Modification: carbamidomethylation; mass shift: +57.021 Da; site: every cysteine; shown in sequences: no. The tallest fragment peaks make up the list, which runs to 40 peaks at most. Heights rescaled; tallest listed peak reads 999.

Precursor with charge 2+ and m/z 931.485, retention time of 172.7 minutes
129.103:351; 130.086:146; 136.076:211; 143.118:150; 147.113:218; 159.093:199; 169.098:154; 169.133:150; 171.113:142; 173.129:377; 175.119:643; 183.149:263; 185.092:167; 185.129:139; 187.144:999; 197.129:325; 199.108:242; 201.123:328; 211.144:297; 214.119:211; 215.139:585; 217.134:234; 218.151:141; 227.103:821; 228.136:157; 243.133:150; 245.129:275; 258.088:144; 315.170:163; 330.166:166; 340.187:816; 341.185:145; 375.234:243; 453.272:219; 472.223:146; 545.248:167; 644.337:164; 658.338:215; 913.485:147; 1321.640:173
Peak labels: y1+ +R = 175.119 | y3+ +TV = 375.234 | y6+ +PGD = 644.337 | y13+ = 1321.640 | b2+ +LT = 215.139 | b2-H2O+ = 197.129 | a2+ = 187.144
Proposed sequence: LTVNLAATESFAPGDTVR
Probability: 65%
Lower-ranked matches: none of these 35%

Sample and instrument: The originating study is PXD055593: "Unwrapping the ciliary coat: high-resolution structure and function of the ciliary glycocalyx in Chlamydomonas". In terms of species, the sample is from Chlamydomonas reinhardtii. Sample details: strain: M32; genotype: wild type; material: isolated cilia. The proteins had been digested by trypsin. MS instrument: Q Exactive HF | fragmentation: HCD.